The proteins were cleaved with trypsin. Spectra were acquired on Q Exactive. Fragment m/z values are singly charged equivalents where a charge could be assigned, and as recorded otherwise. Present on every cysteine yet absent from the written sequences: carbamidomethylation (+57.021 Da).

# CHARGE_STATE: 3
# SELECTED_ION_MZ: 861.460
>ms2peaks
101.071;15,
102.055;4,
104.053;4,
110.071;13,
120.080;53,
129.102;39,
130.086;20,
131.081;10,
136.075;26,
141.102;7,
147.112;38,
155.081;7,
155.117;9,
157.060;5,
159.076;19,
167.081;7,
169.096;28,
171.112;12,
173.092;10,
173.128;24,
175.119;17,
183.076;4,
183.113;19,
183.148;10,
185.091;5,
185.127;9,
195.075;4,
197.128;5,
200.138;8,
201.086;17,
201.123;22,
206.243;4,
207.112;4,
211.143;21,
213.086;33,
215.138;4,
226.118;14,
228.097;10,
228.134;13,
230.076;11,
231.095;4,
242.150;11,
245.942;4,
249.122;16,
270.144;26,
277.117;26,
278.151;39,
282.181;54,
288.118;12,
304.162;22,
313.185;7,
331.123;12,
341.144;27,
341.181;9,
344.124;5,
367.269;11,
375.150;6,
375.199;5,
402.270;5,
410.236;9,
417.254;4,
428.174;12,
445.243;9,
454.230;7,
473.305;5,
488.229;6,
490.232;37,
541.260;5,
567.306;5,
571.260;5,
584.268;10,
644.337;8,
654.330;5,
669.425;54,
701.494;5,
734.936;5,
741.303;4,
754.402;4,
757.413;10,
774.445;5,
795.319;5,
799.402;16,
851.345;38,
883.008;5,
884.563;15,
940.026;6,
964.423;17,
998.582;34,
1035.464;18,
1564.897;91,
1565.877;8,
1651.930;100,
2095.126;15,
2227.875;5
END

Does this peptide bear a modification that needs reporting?
None.

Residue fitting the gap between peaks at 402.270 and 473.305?
The gap comes to 71.035. The residue that fits is alanine (A), residue mass 71.037.

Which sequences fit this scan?
LSSAETDNLSPQDLINSKPVAAAIK
Estimated confidence: very high, 99%

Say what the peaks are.
imm(Q)	101.071
imm(E)	102.055
y1-H2O	129.102
y1-NH3	130.086
y1	147.112
a2	173.128
b2-H2O	183.113
b2	201.123
int. VAA	242.150
b3-H2O	270.144
int. SAE	288.118
int. SKP	313.185
int. TDN	331.123
int. PQD	341.144
b4-H2O	341.181
int. SSAE	375.150
y4	402.270
int. PVAAA	410.236
int. SPQD	428.174
int. PQDL	454.230
y5	473.305
b5	488.229
y7	669.425
y15-NH3++	774.445
y17++	883.008
y18++	940.026
y15	1564.897
y16	1651.930
y20	2095.126